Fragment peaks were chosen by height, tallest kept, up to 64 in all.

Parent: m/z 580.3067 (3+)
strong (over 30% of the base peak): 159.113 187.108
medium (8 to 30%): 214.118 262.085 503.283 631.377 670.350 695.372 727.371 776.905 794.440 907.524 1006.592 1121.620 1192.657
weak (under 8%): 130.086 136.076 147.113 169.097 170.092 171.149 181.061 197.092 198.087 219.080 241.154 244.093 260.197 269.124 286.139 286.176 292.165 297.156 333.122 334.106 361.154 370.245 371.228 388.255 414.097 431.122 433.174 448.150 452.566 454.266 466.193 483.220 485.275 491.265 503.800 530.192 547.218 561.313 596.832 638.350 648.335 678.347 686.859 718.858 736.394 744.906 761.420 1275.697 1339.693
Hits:
1. SVVNM[Oxidation]ADVIYKDQLK	0.99
Mods: oxidation on M5 | Formula: C76H127N19O25S | Matched intensity: 87% | Bond coverage: 13 of 14 | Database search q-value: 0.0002 | Source protein: Disintegrin and metalloproteinase domain-containing protein 22 (Adam22, Q9R1V6) | Neutral mass: 1737.898 Da | Order taken from the database: S1-V2
What each peak is: 130.086 [y1-NH3]; 136.076 [imm Y]; 147.113 [y1]; 159.113 [a2]; 169.097 [b2-H2O]; 187.108 [b2]; 214.118 [internal VN]; 219.080 [internal M[Oxidation]A]; 244.093 [internal DQ]; 260.197 [y2]; 262.085 [internal NM[Oxidation]]; 286.139 [internal ADV]; 286.176 [b3]; 292.165 [internal YK]; 333.122 [internal NM[Oxidation]A]; 334.106 [internal M[Oxidation]AD]; 361.154 [internal VNM[Oxidation]]; 370.245 [y3-H2O]; 371.228 [y3-NH3]; 388.255 [y3]; 433.174 [internal M[Oxidation]ADV]; 448.150 [internal NM[Oxidation]AD]; 454.266 [y7++]; 485.275 [y4-H2O]; 503.283 [y4]; 503.800 [y8++]; 561.313 [y9++]; 596.832 [y10++]; 631.377 [y5]; 638.350 [y11-CH4SO++]; 670.350 [y11++]; 695.372 [y12-CH4SO++]; 718.858 [y12-NH3++]; 727.371 [y12++]; 744.906 [y13-CH4SO++]; 776.905 [y13++]; 794.440 [y6]; 907.524 [y7]; 1006.592 [y8]; 1121.620 [y9]; 1192.657 [y10]; 1275.697 [y11-CH4SO]; 1339.693 [y11]

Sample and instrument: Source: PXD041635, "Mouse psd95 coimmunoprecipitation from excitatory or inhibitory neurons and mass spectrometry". Sample: Mus musculus. Recorded for this sample: genotype: PSD95-GFP knock-in, Cre in CaMKII excitatory neurons; neuron type: excitatory; extract: GFP nanobody pull-down of PSD95 complexes. Proteins were digested with trypsin. The instrument in this experiment was LTQ; ions were fragmented by HCD.